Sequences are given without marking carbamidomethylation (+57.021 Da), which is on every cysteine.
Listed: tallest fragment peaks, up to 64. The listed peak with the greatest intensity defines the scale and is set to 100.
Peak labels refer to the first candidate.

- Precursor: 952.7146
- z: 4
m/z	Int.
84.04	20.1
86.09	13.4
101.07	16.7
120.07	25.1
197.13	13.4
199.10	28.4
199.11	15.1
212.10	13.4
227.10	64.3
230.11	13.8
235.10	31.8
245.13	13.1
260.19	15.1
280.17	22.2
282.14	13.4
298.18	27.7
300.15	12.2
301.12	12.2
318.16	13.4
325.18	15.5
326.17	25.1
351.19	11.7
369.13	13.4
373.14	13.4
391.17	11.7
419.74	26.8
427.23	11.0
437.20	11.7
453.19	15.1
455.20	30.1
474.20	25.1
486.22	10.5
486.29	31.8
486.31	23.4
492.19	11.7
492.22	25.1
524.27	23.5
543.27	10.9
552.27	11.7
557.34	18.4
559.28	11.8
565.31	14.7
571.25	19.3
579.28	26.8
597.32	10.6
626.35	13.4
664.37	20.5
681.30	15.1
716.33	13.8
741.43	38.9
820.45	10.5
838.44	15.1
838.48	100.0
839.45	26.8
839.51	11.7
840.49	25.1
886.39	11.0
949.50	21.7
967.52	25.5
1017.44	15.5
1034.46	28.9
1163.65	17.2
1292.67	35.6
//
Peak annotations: 260.19 = y2 +LK, 486.29 = y4 +PE, 557.34 = y5 +A, 741.43 = y7 +PS, 838.48 = y8 +P, 419.74 = y8^2, 967.52 = y9 +E, 1292.67 = y12 +PEV, 391.17 = b3 +DFQ, 492.22 = b4 +T, 1034.46 = b8, 626.35 = y6-18, 820.45 = y8-18, 949.50 = y9-18, 474.20 = b4-18, 716.33 = b6-18, 1017.44 = b8-17, 235.10 = a2, 326.17 = internal EPV, 373.14 = internal NEE, 524.27 = internal PVTPE, 552.27 = internal PEPEV, 559.28 = internal WMLQ, 84.04 = Imm-E-18, 86.09 = Imm-L/I
Candidate sequences:
  DFQTLENWMLQTLNEEPVTPEPEVEPPSAPELK - probable, 90%
Modified residues: none | Theoretical neutral mass: 3806.8237 Da | Matched intensity: 47% | Backbone bonds with an ion: 10 of 32 | Protein's organism: Homo sapiens | Residues whose order the peaks leave open: D1-Q3, L5-W8, M9-E21, P22-V24, P27-S28, P30-E31, L32-K33

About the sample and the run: Sample organism: Homo sapiens. Shotgun proteome profiling of a human induced pluripotent stem cell line using a long monolithic silica C18 column without prefractionation. Replicate injections were measured to build a protein database; no experimental comparison is designed. Sample conditions: material: induced pluripotent stem cells; strain: 32R1-P32. Proteins were cut into peptides with trypsin. Recorded on TripleTOF 5600.